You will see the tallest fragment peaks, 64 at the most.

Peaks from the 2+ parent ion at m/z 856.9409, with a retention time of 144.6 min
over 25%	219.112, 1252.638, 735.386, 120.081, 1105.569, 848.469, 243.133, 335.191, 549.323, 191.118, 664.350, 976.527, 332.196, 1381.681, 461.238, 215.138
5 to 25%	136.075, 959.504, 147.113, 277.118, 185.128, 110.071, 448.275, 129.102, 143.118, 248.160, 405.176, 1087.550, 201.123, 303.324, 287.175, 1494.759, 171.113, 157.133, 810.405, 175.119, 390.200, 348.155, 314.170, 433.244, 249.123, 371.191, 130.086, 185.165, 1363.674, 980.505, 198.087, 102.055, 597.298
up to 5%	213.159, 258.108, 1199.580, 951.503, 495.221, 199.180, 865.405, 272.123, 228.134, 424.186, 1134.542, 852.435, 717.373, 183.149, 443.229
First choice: FALEFEQIADTLSTK (firm)
Modifications: none
Molecular formula: C78H121N17O26
Precursor mass error: +0.2 ppm
Cleavages seen: 13 of 14
Neutral mass: 1711.867 Da
Order not fixed by the main ion series: F1-A2
Explained peaks:
  147.113 y1
  248.160 y2
  335.191 y3
  448.275 y4
  549.323 y5
  664.350 y6
  735.386 y7
  848.469 y8
  976.527 y9
  1105.569 y10
  1252.638 y11
  1381.681 y12
  1494.759 y13
  219.112 b2
  332.196 b3
  461.238 b4
  865.405 b7
  129.102 y1-H2O
  130.086 y1-NH3
  717.373 y7-H2O
  959.504 y9-NH3
  1087.550 y10-H2O
  1363.674 y12-H2O
  443.229 b4-H2O
  191.118 a2
  433.244 a4
  157.133 AL-CO internal
  185.128 AL internal
  201.123 LS internal
  215.138 TL internal
  243.133 LE internal
  249.123 EF-CO internal
  258.108 EQ internal
  277.118 EF internal
  314.170 ALE internal
  371.191 EQI internal
  390.200 LEF internal
  405.176 FEQ internal
  102.055 imm. E
  120.081 imm. F

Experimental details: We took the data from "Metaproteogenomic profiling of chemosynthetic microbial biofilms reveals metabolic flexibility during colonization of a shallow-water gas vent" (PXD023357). Sample details: organism: microbial mat metagenome (Epsilon- and Gammaproteobacteria); material: filamentous microbial biofilm; setting: shallow-water marine gas vent, about 3 m depth; extract: total protein, Laemmli buffer and urea, in-gel trypsin digest; method: label-free nanoLC-MS/MS, C18, Q Exactive HF, data-dependent acquisition. Digested with trypsin.